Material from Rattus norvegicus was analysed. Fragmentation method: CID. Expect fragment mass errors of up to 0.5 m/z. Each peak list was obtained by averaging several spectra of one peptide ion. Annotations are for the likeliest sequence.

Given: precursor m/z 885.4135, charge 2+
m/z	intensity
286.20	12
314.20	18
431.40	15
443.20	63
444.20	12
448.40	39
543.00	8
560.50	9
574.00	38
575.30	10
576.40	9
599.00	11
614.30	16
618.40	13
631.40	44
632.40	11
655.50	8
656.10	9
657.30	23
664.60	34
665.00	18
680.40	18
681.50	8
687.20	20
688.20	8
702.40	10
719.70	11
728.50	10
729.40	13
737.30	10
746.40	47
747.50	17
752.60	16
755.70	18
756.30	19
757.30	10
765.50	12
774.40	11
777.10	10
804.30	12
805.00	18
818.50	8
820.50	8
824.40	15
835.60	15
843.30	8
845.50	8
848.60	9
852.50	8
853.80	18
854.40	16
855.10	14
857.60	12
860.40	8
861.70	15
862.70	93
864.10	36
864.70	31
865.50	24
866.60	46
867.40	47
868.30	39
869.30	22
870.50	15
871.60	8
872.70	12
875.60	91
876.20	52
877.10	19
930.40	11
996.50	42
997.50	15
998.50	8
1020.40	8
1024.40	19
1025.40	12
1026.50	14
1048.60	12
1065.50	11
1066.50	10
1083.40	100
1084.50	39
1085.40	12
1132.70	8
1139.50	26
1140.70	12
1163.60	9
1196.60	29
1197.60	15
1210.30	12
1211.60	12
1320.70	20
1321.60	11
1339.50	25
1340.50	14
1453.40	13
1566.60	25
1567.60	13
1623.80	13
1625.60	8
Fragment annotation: 431.40 [y4], 631.40 [y6], 746.40 [y7], 996.50 [y9], 1083.40 [y10], 1196.60 [y11], 599.00 [y11 2+], 664.60 [y12 2+], 314.20 [b3], 443.20 [b4], 574.00 [b5], 687.20 [b6], 774.40 [b7], 1024.40 [b9], 1139.50 [b10], 1339.50 [b12], 1453.40 [b13], 1566.60 [b14], 1623.80 [b15], 614.30 [y6-NH3], 1065.50 [y10-H2O], 756.30 [b7-H2O], 286.20 [a3], 876.20 [parent-H2O 2+], 444.20 [b4 isotope], 632.40 [y6 isotope], 688.20 [b6 isotope], 747.50 [y7 isotope], 757.30 [b7-H2O isotope], 997.50 [y9 isotope], 1025.40 [b9 isotope], 1084.50 [y10 isotope], 1140.70 [b10 isotope], 1197.60 [y11 isotope], 1340.50 [b12 isotope], 1567.60 [b14 isotope]
Ranked matches:
- C[Pyro-carbamidomethyl]GIEMLSLHDAENLGK, probability 99%
Calculated mass: 1768.8124 Da | Bonds covered: 11 of 15 | Taxon: Rattus norvegicus | Order not fixed by the main ion series: C1-I3, L8-H9, A11-E12